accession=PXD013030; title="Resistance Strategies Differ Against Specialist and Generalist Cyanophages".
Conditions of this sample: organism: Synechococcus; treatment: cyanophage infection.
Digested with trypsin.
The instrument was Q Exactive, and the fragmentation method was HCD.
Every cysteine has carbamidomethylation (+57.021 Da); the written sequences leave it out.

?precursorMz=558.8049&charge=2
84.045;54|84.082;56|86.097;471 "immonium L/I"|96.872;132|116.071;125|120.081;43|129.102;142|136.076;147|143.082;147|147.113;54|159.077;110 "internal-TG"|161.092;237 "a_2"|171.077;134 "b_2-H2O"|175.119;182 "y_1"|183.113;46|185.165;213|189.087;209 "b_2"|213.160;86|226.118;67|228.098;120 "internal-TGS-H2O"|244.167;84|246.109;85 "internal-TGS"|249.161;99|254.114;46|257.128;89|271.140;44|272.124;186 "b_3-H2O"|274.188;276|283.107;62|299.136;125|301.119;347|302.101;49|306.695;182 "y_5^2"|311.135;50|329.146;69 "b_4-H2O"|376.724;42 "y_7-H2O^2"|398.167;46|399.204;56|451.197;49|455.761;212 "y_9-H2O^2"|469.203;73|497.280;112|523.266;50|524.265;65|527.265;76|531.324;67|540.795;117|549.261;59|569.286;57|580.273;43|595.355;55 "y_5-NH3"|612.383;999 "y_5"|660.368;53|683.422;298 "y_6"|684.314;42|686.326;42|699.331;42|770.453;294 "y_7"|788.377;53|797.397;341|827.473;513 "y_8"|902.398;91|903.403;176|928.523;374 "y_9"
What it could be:
#1 STTGSAPLNLR (confidence 99%)
Mods: none | Share of listed intensity explained: 53% | Backbone bonds with an ion: 6 of 10 | Precursor neutral mass: 1115.595 Da